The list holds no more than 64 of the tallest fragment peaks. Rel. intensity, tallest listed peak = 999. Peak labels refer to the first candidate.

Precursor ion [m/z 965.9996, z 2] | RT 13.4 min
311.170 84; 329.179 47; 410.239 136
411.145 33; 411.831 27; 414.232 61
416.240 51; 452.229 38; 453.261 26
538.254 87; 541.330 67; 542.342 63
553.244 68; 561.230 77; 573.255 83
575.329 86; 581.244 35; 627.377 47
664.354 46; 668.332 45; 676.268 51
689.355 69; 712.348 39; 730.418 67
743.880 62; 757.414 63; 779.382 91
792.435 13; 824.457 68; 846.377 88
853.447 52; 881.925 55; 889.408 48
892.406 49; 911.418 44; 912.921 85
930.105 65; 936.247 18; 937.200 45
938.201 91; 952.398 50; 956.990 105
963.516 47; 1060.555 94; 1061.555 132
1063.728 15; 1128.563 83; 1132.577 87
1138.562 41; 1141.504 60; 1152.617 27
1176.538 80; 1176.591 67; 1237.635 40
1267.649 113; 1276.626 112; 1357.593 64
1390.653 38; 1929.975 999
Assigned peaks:
664.354 → y6
779.382 → y7
963.516 → y9
1060.555 → y10
1276.626 → y12
1390.653 → y13
329.179 → b3
541.330 → b5
1152.617 → b11
1267.649 → b12
743.880 → y14-NH3++
311.170 → b3-H2O
410.239 → b4-H2O
853.447 → b8-H2O
956.990 → p-H2O++
414.232 → internal SVLN
Peptide: (+57.02)-LASVLNTDPALDSELTSK
Conf.: 40%

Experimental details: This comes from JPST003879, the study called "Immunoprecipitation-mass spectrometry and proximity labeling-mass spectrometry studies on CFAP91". Sample source (organism): Mus musculus. Conditions of this sample: method: nanoLC-MS/MS, timsTOF Pro. Proteins were cut into peptides with trypsin.